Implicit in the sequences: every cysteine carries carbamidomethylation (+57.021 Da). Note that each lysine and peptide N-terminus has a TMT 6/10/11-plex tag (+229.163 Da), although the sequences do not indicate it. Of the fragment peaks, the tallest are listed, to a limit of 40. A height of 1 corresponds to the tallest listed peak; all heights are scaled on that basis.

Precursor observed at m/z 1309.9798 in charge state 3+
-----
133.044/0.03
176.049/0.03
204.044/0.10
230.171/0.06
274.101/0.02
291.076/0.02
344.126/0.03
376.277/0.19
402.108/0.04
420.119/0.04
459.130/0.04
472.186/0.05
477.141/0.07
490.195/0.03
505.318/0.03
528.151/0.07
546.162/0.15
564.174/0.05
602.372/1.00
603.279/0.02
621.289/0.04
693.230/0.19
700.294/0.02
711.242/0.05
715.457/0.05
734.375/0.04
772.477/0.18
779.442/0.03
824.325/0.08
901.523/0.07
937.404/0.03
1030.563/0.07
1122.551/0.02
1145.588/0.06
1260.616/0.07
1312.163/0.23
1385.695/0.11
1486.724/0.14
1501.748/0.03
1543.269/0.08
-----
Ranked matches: {"EGS[Phospho]FLLTTFPRPVTVEPMDQLDDEEGLPEK": 0.55, "EGSFLLT[Phospho]TFPRPVTVEPMDQLDDEEGLPEK": 0.30, "EGSFLLTT[Phospho]FPRPVTVEPMDQLDDEEGLPEK": 0.15}
Same sequence; the site is what is uncertain.
Taxon: Homo sapiens
Marked peaks (first sequence): 230.171 is tag ion; 344.126 is internal PMD; 376.277 is y1; 472.186 is internal PMDQ; 505.318 is y2; 602.372 is y3; 700.294 is internal PMDQLD; 715.457 is y4; 772.477 is y5; 779.442 is b12-H3PO4++; 901.523 is y6; 1030.563 is y7; 1145.588 is y8; 1260.616 is y9; 1312.163 is y21++; 1385.695 is y22++; 1501.748 is y11

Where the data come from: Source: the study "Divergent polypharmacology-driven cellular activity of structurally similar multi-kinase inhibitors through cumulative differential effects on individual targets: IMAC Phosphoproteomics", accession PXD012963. Taxonomy: Homo sapiens. The sample: strain: NCI-H1155; material: cells; health: lung cancer cell line; dose: 1 µM; time: 3 h; extract: IMAC phosphopeptide enrichment; tmt channels: DMSO vehicle, foretinib, cabozantinib (duplicates each). Enzyme: trypsin. Run on Q Exactive.